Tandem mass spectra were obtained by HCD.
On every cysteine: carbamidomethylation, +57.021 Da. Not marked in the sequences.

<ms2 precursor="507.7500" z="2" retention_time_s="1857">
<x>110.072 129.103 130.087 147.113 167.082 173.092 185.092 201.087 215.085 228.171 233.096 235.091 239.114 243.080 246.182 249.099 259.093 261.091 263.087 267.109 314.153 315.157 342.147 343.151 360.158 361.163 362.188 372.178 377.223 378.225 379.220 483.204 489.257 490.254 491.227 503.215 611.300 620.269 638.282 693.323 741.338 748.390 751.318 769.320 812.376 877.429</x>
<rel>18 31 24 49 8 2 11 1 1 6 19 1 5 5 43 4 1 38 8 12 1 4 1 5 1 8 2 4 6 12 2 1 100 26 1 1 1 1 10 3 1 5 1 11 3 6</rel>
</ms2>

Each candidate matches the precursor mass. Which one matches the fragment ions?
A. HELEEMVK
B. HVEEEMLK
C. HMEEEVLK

HELEEMVK, listed as A.

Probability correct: 99%
Fragment assignments: y(1) = 147.113, y(2) = 246.182, y(3) = 377.223, y(6) = 748.390, y(7) = 877.429, b(2) = 267.109, b(5) = 638.282, b(6) = 769.320, y(1)-H2O = 129.103, y(1)-NH3 = 130.087, y(2)-H2O = 228.171, b(2)-H2O = 249.099, b(4)-H2O = 491.227, b(5)-H2O = 620.269, a(2) = 239.114, EMV-H2O internal = 342.147, EMV internal = 360.158, ELE internal = 372.178, LEEM internal = 503.215, imm. H = 110.072